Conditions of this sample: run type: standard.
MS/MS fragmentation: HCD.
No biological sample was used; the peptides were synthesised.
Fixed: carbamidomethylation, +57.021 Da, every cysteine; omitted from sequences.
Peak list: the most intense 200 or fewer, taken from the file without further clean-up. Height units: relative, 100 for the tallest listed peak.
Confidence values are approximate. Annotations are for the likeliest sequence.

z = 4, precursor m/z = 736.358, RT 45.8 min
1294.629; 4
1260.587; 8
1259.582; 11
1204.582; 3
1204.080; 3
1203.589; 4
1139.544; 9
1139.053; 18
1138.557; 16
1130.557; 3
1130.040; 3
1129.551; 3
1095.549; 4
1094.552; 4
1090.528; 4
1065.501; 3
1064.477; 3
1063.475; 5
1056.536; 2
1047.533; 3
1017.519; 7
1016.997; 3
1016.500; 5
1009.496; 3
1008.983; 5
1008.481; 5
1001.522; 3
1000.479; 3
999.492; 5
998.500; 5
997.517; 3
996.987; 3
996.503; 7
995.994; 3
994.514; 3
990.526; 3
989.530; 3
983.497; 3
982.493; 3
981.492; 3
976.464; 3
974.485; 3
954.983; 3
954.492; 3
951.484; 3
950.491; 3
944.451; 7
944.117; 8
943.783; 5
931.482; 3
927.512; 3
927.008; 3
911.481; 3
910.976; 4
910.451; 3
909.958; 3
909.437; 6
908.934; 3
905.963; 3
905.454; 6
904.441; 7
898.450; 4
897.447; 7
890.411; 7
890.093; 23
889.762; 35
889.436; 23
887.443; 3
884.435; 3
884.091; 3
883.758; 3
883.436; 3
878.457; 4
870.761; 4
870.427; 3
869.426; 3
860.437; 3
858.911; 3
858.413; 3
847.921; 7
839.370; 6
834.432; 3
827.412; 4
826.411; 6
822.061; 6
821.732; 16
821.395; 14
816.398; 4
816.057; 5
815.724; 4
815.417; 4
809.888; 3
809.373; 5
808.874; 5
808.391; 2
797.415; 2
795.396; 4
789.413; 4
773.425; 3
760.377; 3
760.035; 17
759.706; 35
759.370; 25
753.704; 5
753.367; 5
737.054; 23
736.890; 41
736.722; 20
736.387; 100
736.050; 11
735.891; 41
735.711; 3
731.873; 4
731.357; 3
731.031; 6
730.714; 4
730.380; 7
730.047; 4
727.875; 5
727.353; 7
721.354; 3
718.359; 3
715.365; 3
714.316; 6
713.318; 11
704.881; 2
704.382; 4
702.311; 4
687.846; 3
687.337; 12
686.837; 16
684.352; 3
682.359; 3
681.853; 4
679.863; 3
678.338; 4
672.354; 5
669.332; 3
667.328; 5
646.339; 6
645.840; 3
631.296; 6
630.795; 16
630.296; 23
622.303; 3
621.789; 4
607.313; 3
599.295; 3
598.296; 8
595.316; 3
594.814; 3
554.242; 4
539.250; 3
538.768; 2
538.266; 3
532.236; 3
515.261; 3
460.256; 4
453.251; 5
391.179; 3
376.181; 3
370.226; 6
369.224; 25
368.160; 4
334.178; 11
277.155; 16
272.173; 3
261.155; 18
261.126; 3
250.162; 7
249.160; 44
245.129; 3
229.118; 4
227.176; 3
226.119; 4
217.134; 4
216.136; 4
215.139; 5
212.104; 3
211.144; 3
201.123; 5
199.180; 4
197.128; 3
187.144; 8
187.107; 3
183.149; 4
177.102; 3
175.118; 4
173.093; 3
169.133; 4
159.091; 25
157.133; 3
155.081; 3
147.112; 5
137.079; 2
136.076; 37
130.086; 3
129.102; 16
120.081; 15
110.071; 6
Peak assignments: imm. H (110.071) | imm. F (120.081) | y1-H2O (129.102) | y1-NH3 (130.086) | imm. Y (136.076) | imm. Y isotope (137.079) | y1 (147.112) | imm. W (159.091) | internal-PV-CO (169.133) | internal-IP-CO (183.149) | internal-VS (187.107) | internal-PV (197.128) | internal-TV (201.123) | internal-IP (211.144) | internal-SK (216.136) | internal-PF-CO (217.134) | internal-VE (229.118) | internal-PF (245.129) | a2 (249.160) | a2 isotope (250.162) | y4-H2O++ (261.126) | y2 (261.155) | b2 (277.155) | b3 (334.178) | internal-YGF (368.160) | y3 (376.181) | internal-GFW (391.179) | internal-PFSK (460.256) | y8++ (532.236) | y4 (539.250) | internal-YGFW (554.242) | y10-NH3++ (621.789) | y10++ (630.296) | y10++ isotope (630.795) | y10++ 2nd isotope (631.296) | b5 (667.328) | y11++ (686.837) | y11++ isotope (687.337) | y5 (702.311) | parent-H2O++++ (731.873) | y19+++ (759.370) | y19+++ isotope (759.706) | y19+++ 2nd isotope (760.035) | y19+++ 3rd isotope (760.377) | y13++ (808.874) | y13++ isotope (809.373) | y20+++ (821.395) | y20+++ isotope (821.732) | y20+++ 2nd isotope (822.061) | y6 (839.370) | y14++ (858.413) | y14++ isotope (858.911) | y22+++ (889.436) | y22+++ isotope (889.762) | y22+++ 2nd isotope (890.093) | y15++ (908.934) | y15++ isotope (909.437) | b16-H2O++ (931.482) | y23+++ (943.783) | y23+++ isotope (944.117) | y23+++ 2nd isotope (944.451) | y17++ (1016.500) | y17++ isotope (1016.997) | y8 (1063.475) | y8 isotope (1064.477) | y19-H2O++ (1129.551) | y19++ (1138.557) | y19++ isotope (1139.053) | y10 (1259.582) | y10 isotope (1260.587)
Call: LYGFWPFSKTVEDIPVSHHYYDNK (near certain)
Modified residues: none | Molecular formula: C141H192N32O38 | Monoisotopic mass: 2941.4075 Da | Share of listed intensity explained: 48% | Measured neutral mass: 2941.403 Da | Order taken from the database: P6-F7, S8-K9, E12-D13, P15-V16, S17-H18